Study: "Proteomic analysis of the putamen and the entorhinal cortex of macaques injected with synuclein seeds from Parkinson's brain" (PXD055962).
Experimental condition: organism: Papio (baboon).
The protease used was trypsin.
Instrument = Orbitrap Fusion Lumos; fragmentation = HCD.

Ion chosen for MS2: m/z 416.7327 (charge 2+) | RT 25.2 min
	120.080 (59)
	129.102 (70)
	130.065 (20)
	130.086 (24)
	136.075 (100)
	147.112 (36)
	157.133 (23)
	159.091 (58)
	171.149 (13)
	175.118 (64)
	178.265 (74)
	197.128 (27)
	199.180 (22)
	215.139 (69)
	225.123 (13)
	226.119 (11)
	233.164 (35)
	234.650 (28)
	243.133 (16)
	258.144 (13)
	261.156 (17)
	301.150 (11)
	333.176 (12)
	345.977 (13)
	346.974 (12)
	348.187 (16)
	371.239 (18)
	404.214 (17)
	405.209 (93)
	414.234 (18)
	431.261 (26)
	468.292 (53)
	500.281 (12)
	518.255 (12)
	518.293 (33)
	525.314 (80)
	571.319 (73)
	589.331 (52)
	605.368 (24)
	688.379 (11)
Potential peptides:
#1 ELALGSNK picked at isotope +1: high, 90%
Formula: C35H62N10O13 | Calculated monoisotopic mass: 830.4498 Da | Share of listed intensity explained: 34% | Bond coverage: 6 of 7 | Neutral mass: 831.451 Da (M+1 peak)
Identified fragments:
| m/z | ion |
|---|---|
| 129.102 | y1-H2O |
| 130.086 | y1-NH3 |
| 147.112 | y1 |
| 215.139 | a2 |
| 225.123 | b2-H2O |
| 243.133 | b2 |
| 258.144 | internal LGS |
| 261.156 | y2 |
| 348.187 | y3 |
| 405.209 | y4 |
| 500.281 | y5-H2O |
| 518.293 | y5 |
| 589.331 | y6 |